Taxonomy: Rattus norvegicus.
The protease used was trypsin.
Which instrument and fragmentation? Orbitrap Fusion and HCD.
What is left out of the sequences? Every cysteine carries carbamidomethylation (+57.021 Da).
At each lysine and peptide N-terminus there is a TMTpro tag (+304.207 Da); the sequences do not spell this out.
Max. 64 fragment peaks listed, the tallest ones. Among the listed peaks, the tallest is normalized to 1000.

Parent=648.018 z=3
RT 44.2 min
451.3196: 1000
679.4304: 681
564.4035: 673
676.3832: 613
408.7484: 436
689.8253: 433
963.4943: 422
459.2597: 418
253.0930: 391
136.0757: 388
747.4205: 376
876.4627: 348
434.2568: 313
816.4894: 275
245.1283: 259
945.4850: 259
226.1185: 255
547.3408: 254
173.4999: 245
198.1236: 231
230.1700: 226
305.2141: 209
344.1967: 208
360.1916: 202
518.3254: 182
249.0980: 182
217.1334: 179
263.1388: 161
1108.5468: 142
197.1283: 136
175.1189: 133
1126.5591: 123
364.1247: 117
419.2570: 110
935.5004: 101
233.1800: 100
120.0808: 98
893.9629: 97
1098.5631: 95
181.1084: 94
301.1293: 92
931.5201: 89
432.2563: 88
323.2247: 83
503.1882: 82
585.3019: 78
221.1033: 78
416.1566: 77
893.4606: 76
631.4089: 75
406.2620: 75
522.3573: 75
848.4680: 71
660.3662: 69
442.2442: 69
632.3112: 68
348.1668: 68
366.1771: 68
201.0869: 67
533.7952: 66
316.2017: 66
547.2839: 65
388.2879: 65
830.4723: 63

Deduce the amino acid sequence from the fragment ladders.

The precursor at m/z 648.018, charge 3+, has a neutral mass of 1941.032 Da.

y ladder, starting at 19.018 for water plus a proton, read from the C-terminus:
y1 451.3196: +432.3018 = K(+304.21)
y2 564.4035: +113.0839 = L/I
y3 679.4304: +115.0269 = D
y4 816.4894: +137.0590 = H
Step from the last y ion to MH+: 1125.55 = unidentified residues

b ladder from the N-terminus, baseline proton = 1.007:
b1 434.2568: +433.2495 = E with the terminal +304.21
b2 547.3408: +113.0840 = L/I
b3 676.3832: +129.0424 = E
b4 747.4205: +71.0373 = A
b5 876.4627: +129.0422 = E
b6 963.4943: +87.0316 = S
b7 1126.5591: +163.0648 = Y

Matched peptide: ELEAESYHDIK. Calculated mass: 1941.034 Da. These steps cannot tell L from I.

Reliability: almost certain, 99%
Peak assignments:
451.3196	y1+
564.4035	y2+
679.4304	y3+
816.4894	y4+
408.7484	y4++
533.7952	y6++
434.2568	b1+
547.3408	b2+
676.3832	b3+
747.4205	b4+
876.4627	b5+
963.4943	b6+
1126.5591	b7+
632.3112	b8++
689.8253	b9++
945.4850	b6-H2O+
1108.5468	b7-H2O+
406.2620	a1+
848.4680	a5+
935.5004	a6+
1098.5631	a7+
201.0869	int. EA
253.0930	int. HD
301.1293	int. YH
366.1771	int. HDI
416.1566	int. YHD
503.1882	int. SYHD
136.0757	immonium Y
305.2141	cleaved tag